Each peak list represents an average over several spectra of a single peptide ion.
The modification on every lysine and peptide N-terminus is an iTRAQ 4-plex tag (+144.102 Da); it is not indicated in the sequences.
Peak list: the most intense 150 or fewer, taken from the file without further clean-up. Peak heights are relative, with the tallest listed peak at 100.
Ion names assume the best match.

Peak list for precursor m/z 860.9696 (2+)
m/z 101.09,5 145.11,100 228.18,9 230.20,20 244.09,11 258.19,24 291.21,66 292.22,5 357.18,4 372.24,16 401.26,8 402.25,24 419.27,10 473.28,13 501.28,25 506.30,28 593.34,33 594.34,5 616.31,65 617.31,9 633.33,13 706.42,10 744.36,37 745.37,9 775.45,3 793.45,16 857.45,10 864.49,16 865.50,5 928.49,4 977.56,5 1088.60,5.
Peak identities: 291.21 y1 +K, 419.27 y2 +Q, 506.30 y3 +S, 593.34 y4 +S, 706.42 y5 +L, 793.45 y6 +S, 864.49 y7 +A, 258.19 b1 +L, 372.24 b2 +N, 501.28 b3 +E, 616.31 b4 +D, 744.36 b5 +Q, 857.45 b6 +L, 928.49 b7 +A, 401.26 y2-H2O, 402.25 y2-NH3, 775.45 y6-H2O, 1088.60 y9-NH3, 230.20 a1, 473.28 a3, 244.09 int(NE), 357.18 int(DQL), 145.11 cleaved tag, 292.22 y1 13C, 594.34 y4 13C, 617.31 b4 13C, 745.37 b5 13C, 865.50 y7 13C
Possible identities: {"LNEDQLASLSSQK": 0.99}
Modified residues: only the fixed ones
Theoretical neutral mass: 1719.9247 Da
Share of listed intensity explained: 95%
Source protein: Trigger factor-like protein TIG, Chloroplastic (TIG, Q8S9L5)
Species: Arabidopsis thaliana
Order taken from the database: none

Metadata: The sample analysed here came from Arabidopsis thaliana. MS2 fragmentation method: HCD.